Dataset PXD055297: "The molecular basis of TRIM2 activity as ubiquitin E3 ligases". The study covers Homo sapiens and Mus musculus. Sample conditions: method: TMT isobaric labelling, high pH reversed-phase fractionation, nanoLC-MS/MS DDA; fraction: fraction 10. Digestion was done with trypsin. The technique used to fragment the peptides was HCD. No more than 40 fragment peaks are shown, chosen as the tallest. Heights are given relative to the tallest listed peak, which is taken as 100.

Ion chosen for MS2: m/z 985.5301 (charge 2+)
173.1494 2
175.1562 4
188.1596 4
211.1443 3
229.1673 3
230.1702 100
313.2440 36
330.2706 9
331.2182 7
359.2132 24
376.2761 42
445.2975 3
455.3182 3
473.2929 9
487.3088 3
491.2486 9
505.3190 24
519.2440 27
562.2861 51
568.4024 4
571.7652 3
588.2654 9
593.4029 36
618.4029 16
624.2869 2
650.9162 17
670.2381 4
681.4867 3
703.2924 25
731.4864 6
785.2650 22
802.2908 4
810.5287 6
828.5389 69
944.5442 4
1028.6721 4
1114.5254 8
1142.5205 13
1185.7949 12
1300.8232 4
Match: [TMT6plex]-EC[Carbamidomethyl]C[Trioxidation]DK[TMT6plex]PLLEK[TMT6plex], probable
Elemental formula: C75[13C]12H147N16[15N]3O27S2; Theoretical neutral mass: 1969.0469 Da; Error: -0.6 ppm; Explained intensity: 75%; Bond coverage: 9 of 9; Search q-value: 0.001; Source protein: Albumin (ALB, P02769); Protein positions: 300-309; Taxon: Bos taurus; Neutral mass: 1969.046 Da; Order not fixed by the main ion series: none
Annotated peaks: 376.2761: y1; 505.3190: y2; 618.4029: y3; 731.4864: y4; 828.5389: y5; 1185.7949: y6; 593.4029: y6^2; 1300.8232: y7; 650.9162: y7^2; 359.2132: b1; 519.2440: b2; 670.2381: b3; 785.2650: b4; 1142.5205: b5; 571.7652: b5^2; 487.3088: y2-H2O; 810.5287: y5-H2O; 331.2182: a1; 491.2486: a2; 1114.5254: a5; 211.1443: PL internal; 445.2975: DK[TMT6plex]-CO internal; 455.3182: K[TMT6plex]P internal; 473.2929: DK[TMT6plex] internal; 568.4024: K[TMT6plex]PL internal; 624.2869: C[Trioxidation]DK[TMT6plex] internal; 681.4867: K[TMT6plex]PLL internal; 230.1702: cleaved tag